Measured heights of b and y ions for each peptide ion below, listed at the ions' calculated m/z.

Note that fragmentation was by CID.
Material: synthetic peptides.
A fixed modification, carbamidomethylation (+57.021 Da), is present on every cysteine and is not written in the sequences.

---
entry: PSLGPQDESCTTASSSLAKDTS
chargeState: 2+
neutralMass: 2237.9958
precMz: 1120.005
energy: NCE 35
mzs: [580.309, 695.336, 708.320, 721.373, 808.405, 824.378, 895.437, 911.411, 942.910, 966.474, 1027.963, 1067.521, 1071.441, 1168.569, 1273.536, 1328.600, 1344.574, 1415.632, 1544.674, 1787.760, 1884.813, 1941.834]
intensities: [70, 779, 170, 450, 170, 430, 440, 539, 599, 120, 929, 999, 559, 120, 260, 450, 150, 270, 869, 90, 280, 150]
assignment: ["b6", "b7", "y14++", "y7", "y8", "b8", "y9", "b9", "y18++", "y10", "y20++", "y11", "b10", "y12", "b12", "y13", "b13", "y14", "y15", "y17", "y18", "y19"]

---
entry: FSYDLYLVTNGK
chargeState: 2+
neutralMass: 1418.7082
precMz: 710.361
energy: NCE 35
mzs: [235.108, 318.177, 397.724, 398.171, 419.225, 454.266, 511.779, 513.198, 518.293, 593.311, 626.282, 631.377, 636.827, 789.345, 794.441, 902.429, 907.525, 1001.498, 1022.552, 1102.546, 1185.615, 1216.589, 1272.647, 1273.610]
intensities: [118, 196, 20, 39, 783, 39, 39, 215, 568, 411, 431, 627, 118, 333, 999, 294, 274, 470, 333, 157, 274, 78, 98, 118]
assignment: ["b2", "y3", "y7++", "b3", "y4", "y8++", "y9++", "b4", "y5", "y10++", "b5", "y6", "y11++", "b6", "y7", "b7", "y8", "b8", "y9", "b9", "y10", "b10", "y11", "b11"]

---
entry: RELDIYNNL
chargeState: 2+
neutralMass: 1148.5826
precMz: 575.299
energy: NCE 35
mzs: [246.145, 286.151, 360.188, 395.708, 399.235, 452.730, 509.751, 514.262, 523.251, 627.346, 636.335, 751.362, 790.409, 904.452, 1018.495]
intensities: [138, 15, 154, 46, 77, 108, 922, 123, 476, 999, 46, 31, 522, 384, 138]
assignment: ["y2", "b2", "y3", "b6++", "b3", "b7++", "b8++", "b4", "y4", "b5", "y5", "y6", "b6", "b7", "b8"]

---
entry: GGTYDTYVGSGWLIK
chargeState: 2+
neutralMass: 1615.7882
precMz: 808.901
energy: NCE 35
mzs: [260.197, 373.281, 379.161, 430.255, 494.188, 559.360, 595.236, 616.382, 701.356, 703.414, 751.880, 758.299, 760.435, 857.368, 859.504, 914.389, 1001.421, 1022.567, 1058.443, 1123.615, 1238.642, 1244.522, 1357.606, 1401.705, 1470.690]
intensities: [30, 90, 10, 10, 40, 110, 70, 180, 30, 200, 20, 160, 999, 260, 619, 60, 50, 310, 30, 210, 160, 70, 50, 10, 120]
assignment: ["y2", "y3", "b4", "y8++", "b5", "y4", "b6", "y5", "y12++", "y6", "y13++", "b7", "y7", "b8", "y8", "b9", "b10", "y9", "b11", "y10", "y11", "b12", "b13", "y12", "b14"]

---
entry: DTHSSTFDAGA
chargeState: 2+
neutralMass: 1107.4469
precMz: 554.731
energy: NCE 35
mzs: [218.114, 315.130, 333.140, 354.141, 388.664, 441.173, 446.693, 480.209, 481.696, 497.217, 510.207, 528.205, 581.257, 629.253, 668.289, 755.321, 776.321, 891.348, 892.380, 962.385, 1019.406]
intensities: [50, 20, 80, 20, 10, 40, 50, 100, 260, 160, 999, 120, 30, 50, 40, 30, 150, 250, 110, 470, 30]
assignment: ["y3", "b6++", "y4", "b3", "b7++", "b4", "y9++", "y5", "b9++", "y10++", "b10++", "b5", "y6", "b6", "y7", "y8", "b7", "b8", "y9", "b9", "b10"]